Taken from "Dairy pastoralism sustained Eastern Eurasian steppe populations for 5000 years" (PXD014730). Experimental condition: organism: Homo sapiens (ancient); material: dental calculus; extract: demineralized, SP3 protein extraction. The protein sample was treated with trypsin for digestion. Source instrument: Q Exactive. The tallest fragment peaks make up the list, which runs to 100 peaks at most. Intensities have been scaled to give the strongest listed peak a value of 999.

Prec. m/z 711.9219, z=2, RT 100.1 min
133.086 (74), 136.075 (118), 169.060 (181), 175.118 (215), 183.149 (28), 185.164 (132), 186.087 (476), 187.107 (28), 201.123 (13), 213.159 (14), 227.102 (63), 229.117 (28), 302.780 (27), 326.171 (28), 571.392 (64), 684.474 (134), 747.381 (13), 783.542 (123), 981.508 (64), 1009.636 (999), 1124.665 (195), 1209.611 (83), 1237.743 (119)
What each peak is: 169.06 b2-NH3, 175.12 y1, 185.16 int VL-CO, 186.09 b2, 201.12 int LD-CO, 213.16 int VL, 227.10 int PE, 229.12 int LD, 326.17 int LDP, 571.39 y5, 684.47 y6, 783.54 y7, 1009.64 y9, 1124.67 y10, 1237.74 y11
Top hit: GQLDPEVLVALLR, probability 99%
PTMs: none
Calculated mass: 1421.8242 Da
Explained intensity: 87%
Cleavages seen: 7 of 12
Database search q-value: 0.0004
Residues the ladder does not order: G1-Q2, P5-E6, V9-L12